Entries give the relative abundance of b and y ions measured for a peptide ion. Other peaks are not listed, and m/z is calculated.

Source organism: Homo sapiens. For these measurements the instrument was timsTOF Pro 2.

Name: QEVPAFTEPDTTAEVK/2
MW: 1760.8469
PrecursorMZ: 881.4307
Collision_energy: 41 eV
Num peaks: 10
258.11 66 b2
357.18 100 b3
375.22 63 y3
773.38 24 b7
860.44 27 y8
902.43 39 b8
989.48 31 y9
1090.53 73 y10
1308.63 29 y12
1405.68 56 y13

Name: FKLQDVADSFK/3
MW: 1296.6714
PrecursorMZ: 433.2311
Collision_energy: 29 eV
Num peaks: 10
276.17 100 b2
294.18 71 y2
381.21 56 y3
391.19 60 y7++
496.24 33 y4
567.28 62 y5
632.34 52 b5
666.35 52 y6
781.37 35 y7
1022.52 36 y9

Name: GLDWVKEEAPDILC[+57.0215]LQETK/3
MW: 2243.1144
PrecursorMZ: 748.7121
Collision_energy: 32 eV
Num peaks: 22
389.69 100 y6++
446.23 93 y7++
472.22 47 b4
505.26 47 y4
514.76 46 b9++
571.29 49 b5
608.82 55 y10++
618.35 42 y5
620.80 16 b11++
644.33 85 y11++
677.34 59 b12++
733.88 44 b13++
778.38 67 y6
837.42 51 y14++
870.44 48 b15++
891.46 40 y7
957.47 34 b8
1004.54 46 y8
1028.50 31 b9
1037.51 61 y17++
1119.57 47 y9
1353.67 32 b12

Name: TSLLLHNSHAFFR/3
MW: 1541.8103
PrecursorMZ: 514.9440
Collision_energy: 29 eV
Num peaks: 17
302.17 33 b3
339.18 38 y5++
469.26 34 y3
508.25 50 y8++
528.34 24 b5
540.29 74 y4
564.79 97 y9++
621.33 100 y10++
665.40 23 b6
677.35 47 y5
677.87 86 y11++
721.39 50 y12++
764.38 21 y6
866.47 29 b8
878.43 25 y7
1015.49 39 y8
1128.57 6 y9

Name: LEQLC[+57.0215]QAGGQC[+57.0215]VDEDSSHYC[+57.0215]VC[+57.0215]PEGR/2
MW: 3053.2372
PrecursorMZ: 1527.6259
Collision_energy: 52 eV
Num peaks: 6
458.24 74 y4
618.27 90 y5
772.37 96 b6
877.37 100 y7
1085.50 52 b10
1177.49 74 y9

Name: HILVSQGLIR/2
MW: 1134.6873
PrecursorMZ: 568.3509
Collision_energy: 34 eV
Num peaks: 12
251.15 62 b2
364.23 22 b3
401.29 33 y3
458.31 22 y4
463.30 37 b4
673.40 41 y6
678.39 32 b6
735.41 17 b7
772.47 76 y7
885.55 100 y8
961.58 21 b9
998.64 22 y9

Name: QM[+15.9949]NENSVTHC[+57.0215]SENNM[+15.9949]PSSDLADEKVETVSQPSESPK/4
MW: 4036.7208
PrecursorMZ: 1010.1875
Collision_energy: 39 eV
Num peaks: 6
644.33 55 y6
772.89 73 y14++
859.42 100 y8
1115.54 91 y21++
1189.06 67 y22++
1287.64 81 y12

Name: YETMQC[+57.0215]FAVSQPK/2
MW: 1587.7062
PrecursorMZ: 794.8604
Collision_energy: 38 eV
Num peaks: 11
244.17 76 y2
293.11 41 b2
372.22 59 y3
394.16 54 b3
459.26 40 y4
525.20 64 b4
558.32 78 y5
629.36 57 y6
653.26 58 b5
936.46 100 y8
1296.61 51 y11

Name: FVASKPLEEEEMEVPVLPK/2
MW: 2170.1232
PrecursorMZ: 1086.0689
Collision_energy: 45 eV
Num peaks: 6
405.21 84 b4
456.32 100 y4
533.31 44 b5
553.37 80 y5
652.44 78 y6
872.49 18 b8

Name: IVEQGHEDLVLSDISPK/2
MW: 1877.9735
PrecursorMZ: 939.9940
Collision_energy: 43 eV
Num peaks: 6
331.20 100 y3
470.26 24 b4
527.28 63 b5
646.34 78 y6
793.38 60 b7
1215.65 83 y11

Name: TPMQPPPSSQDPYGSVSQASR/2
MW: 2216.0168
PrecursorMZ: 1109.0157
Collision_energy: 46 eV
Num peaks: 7
330.15 93 b3
458.21 100 b4
548.28 79 y5
555.26 62 b5
791.40 66 y8
1051.49 37 b10
1051.52 60 y10

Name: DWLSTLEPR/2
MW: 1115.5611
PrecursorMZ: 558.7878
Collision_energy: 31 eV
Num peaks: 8
272.17 55 y2
302.11 56 b2
401.21 60 y3
502.23 32 b4
514.30 37 y4
615.35 43 y5
702.38 100 y6
815.46 46 y7

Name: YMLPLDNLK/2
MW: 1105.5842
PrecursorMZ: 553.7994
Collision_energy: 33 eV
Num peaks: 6
295.11 53 b2
489.27 32 y4
602.35 21 y5
699.40 100 y6
812.49 42 y7
943.53 18 y8

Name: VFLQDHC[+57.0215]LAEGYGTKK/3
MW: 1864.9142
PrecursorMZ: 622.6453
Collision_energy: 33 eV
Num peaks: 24
247.14 34 b2
360.23 47 b3
370.69 47 b6++
376.26 31 y3
433.28 100 y4
450.71 6 b7++
488.29 47 b4
507.25 49 b8++
596.34 20 y5
632.31 46 y11++
635.80 46 b11++
653.36 23 y6
689.82 30 y12++
740.37 20 b6
745.84 8 b13++
753.85 49 y13++
782.40 19 y7
810.40 45 y14++
853.44 30 y8
883.93 43 y15++
900.40 13 b7
966.53 34 y9
1013.49 14 b8
1126.56 30 y10